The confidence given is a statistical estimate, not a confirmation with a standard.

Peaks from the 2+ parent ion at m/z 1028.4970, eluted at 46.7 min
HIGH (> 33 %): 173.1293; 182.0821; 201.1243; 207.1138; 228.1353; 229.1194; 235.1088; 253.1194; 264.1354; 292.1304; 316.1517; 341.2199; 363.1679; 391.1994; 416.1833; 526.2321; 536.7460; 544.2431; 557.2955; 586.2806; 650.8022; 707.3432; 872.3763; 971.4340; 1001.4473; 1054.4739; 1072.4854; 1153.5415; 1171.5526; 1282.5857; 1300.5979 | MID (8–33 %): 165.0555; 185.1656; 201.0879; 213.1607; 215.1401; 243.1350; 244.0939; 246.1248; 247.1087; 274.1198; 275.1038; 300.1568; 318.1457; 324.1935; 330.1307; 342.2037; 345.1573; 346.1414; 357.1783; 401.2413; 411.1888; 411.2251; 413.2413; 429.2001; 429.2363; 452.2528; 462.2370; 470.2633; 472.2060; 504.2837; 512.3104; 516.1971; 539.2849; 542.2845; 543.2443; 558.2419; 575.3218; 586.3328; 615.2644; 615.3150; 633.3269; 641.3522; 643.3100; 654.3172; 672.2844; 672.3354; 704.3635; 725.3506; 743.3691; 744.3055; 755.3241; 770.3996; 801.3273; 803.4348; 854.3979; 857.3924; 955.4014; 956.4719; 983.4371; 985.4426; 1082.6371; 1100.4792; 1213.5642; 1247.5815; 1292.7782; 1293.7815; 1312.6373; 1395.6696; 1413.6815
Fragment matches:
1300.5979  b12
316.1517  b3
363.1679  internal QYA
235.1088  y2-H2O
1072.4854  b10
1054.4739  b10-H2O
526.2321  y4-H2O
173.1293  a2
201.1243  b2
182.0821  y1
253.1194  y2
544.2431  y4
1282.5857  b12-H2O
1171.5526  b11
341.2199  internal LVQ
1001.4473  b9
416.1833  y3
1153.5415  b11-H2O
557.2955  b5
391.1994  internal VQY
725.3506  b7-H2O
357.1783  internal DLQ
429.2363  b4
1413.6815  b13
342.2037  internal VEL
983.4371  b9-H2O
854.3979  b8-H2O
470.2633  internal ELVQ
472.2060  internal DLQD
1395.6696  b13-H2O
401.2413  a4
539.2849  b5-H2O
300.1568  internal EAV
462.2370  internal VQYA
413.2413  internal AVEL
411.2251  b4-H2O
324.1935  internal VEL-H2O
429.2001  internal EEAV
654.3172  b6-H2O
330.1307  internal AEE
504.2837  internal LVQY
643.3100  y5
Sequences that fit:
1. TVDLQDAEEAVELVQYAY: high, 99%
Formula: C91H138N20O34
Intensity explained: 54%
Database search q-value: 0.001
Protein's organism: Homo sapiens
Observed mass: 2054.979 Da
Residues whose order the peaks leave open: T1-V2, D6-E9

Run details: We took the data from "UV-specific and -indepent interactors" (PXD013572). Species of origin: Homo sapiens. Chromatin-enriched fractions, benzonase-solubilised, GFP-Trap pull-down 1 h after UV-C (20 J/m2) or mock; on-bead trypsin digestion, C18 StageTip desalting; EASY-nLC 1000 C18 nanoLC, Q Exactive positive-mode top-7 DDA, label-free quantification in MaxQuant. Conditions of this sample: strain: U2OS Flp-In/T-REx; material: cells, chromatin-enriched fraction; treatment: UV-C irradiation; dose: 20 J/m2; time: 1 h after UV; medium: DMEM with 10% fetal bovine serum. Proteins were cut into peptides with trypsin. Tandem mass spectra were obtained on Q Exactive by means of HCD fragmentation.